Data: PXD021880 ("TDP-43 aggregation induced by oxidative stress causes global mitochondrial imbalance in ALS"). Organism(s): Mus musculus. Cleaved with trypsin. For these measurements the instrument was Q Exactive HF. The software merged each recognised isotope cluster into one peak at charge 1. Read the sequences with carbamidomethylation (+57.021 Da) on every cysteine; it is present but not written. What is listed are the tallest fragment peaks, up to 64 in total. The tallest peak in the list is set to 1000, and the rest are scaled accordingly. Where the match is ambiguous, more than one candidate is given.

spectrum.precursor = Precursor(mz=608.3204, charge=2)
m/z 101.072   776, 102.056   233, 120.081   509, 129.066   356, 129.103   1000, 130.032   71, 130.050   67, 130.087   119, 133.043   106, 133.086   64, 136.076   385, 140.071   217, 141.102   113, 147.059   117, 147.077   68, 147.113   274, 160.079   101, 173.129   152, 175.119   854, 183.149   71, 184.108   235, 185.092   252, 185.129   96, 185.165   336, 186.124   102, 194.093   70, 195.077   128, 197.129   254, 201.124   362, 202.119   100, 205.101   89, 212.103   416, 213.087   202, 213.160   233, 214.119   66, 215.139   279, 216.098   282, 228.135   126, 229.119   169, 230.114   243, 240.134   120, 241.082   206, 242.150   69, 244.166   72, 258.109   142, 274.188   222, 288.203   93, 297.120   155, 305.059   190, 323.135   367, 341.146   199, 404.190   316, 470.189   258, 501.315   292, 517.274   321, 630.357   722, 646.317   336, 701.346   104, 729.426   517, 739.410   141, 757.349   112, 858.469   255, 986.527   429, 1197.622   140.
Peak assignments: 175.119: y(1) +R; 274.188: y(2) +V; 501.315: y(4) +NL; 630.357: y(5) +E; 729.426: y(6) +V; 858.469: y(7) +E; 986.527: y(8) +Q; 230.114: b(2) +QT; 212.103: b(2)-H2O; 213.087: b(2)-NH3; 341.146: b(3)-NH3; 470.189: b(4)-NH3; 101.072: a(1); 202.119: a(2); 102.056: immonium E
Putative IDs:
#1 QTQEVENLVR (confident)
Modified residues: none | Explained intensity: 37% | Bond coverage: 7 of 9 | Measured neutral mass: 1214.626 Da | Termini: one end was not made by the enzyme